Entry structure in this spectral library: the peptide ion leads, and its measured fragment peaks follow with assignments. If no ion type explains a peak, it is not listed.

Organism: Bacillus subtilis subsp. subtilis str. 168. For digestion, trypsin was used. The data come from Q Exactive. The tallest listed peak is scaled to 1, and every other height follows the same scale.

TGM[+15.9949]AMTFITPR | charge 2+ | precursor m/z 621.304
104.053 -- 0.510 immonium M
120.081 -- 0.132 immonium F
159.077 -- 0.327 b2
175.119 -- 0.289 y1
191.085 -- 0.127 internal M[+15.9949]A-CO
205.065 -- 0.098 internal GM[+15.9949]
219.080 -- 0.157 internal M[+15.9949]A
242.113 -- 0.079 b3-CH4SO
255.145 -- 0.232 y2-NH3
272.172 -- 0.563 y2
276.102 -- 0.070 internal GM[+15.9949]A
288.102 -- 0.063 b3-H2O
306.112 -- 0.261 b3
350.120 -- 0.074 internal M[+15.9949]AM
373.220 -- 0.530 y3
377.149 -- 0.135 b4
486.303 -- 0.282 y4
633.372 -- 0.397 y5
734.420 -- 1.000 y6
865.461 -- 0.534 y7
936.492 -- 0.583 y8
How sure: 0.99

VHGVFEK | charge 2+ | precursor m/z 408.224
110.072 -- 0.798 immonium H
120.081 -- 0.721 immonium F
129.102 -- 1.000 y1-H2O
130.086 -- 0.679 y1-NH3
147.113 -- 0.866 y1
209.140 -- 0.336 a2
237.134 -- 0.916 b2
258.146 -- 0.236 y2-H2O
276.151 -- 0.171 y2
277.118 -- 0.123 internal FE
294.156 -- 0.234 b3
393.223 -- 0.118 b4
423.225 -- 0.186 y3
579.313 -- 0.874 y5
716.372 -- 0.833 y6
How sure: 0.99

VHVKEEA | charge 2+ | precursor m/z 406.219
102.056 -- 0.126 immonium E
110.072 -- 0.415 immonium H
201.087 -- 0.175 y2-H2O
209.140 -- 0.278 a2
219.098 -- 0.015 y2
228.171 -- 0.152 internal VK
237.135 -- 0.726 b2
241.082 -- 0.069 internal EE-H2O
259.093 -- 0.040 internal EE
330.128 -- 0.063 y3-H2O
336.203 -- 0.141 b3
348.139 -- 0.026 y3
361.692 -- 0.026 b6++
365.229 -- 0.018 internal HVK
387.187 -- 0.017 internal KEE
397.218 -- 0.016 p-H2O++
476.236 -- 0.224 y4
486.257 -- 0.056 internal VKEE
494.271 -- 0.015 internal HVKE
557.293 -- 0.019 y5-H2O
575.306 -- 0.303 y5
694.351 -- 0.101 y6-H2O
712.361 -- 1.000 y6
811.434 -- 0.179 p
How sure: 0.99

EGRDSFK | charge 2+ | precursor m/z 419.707
102.055 -- 0.071 a1
112.087 -- 0.017 immonium R-NH3
120.081 -- 0.682 immonium F
129.102 -- 1.000 y1-H2O
130.086 -- 0.887 y1-NH3
147.113 -- 0.894 y1
169.062 -- 0.025 b2-H2O
276.171 -- 0.021 y2-H2O
294.181 -- 0.094 y2
325.162 -- 0.014 b3-H2O
329.156 -- 0.023 internal GRD
343.173 -- 0.053 b3
381.216 -- 0.142 y3
440.186 -- 0.076 b4-H2O
458.199 -- 0.248 b4
496.243 -- 0.031 y4
517.239 -- 0.079 a5
527.220 -- 0.250 b5-H2O
545.232 -- 0.337 b5
664.306 -- 0.700 a6
674.288 -- 0.159 b6-H2O
692.302 -- 0.440 b6
709.365 -- 0.108 y6
838.405 -- 0.827 p
How sure: 0.99

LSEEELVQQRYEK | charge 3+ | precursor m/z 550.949
102.056 -- 0.465 immonium E
129.102 -- 0.878 y1-H2O
130.086 -- 0.364 y1-NH3
136.076 -- 1.000 immonium Y
147.113 -- 0.878 y1
173.129 -- 0.890 a2
183.113 -- 0.266 b2-H2O
201.124 -- 0.658 b2
439.224 -- 0.201 y3
595.316 -- 0.177 y4
661.345 -- 0.203 y10++
723.373 -- 0.174 y5
851.438 -- 0.768 y6
950.511 -- 0.634 y7
1063.597 -- 0.178 y8
1537.754 -- 0.785 y12
How sure: 0.99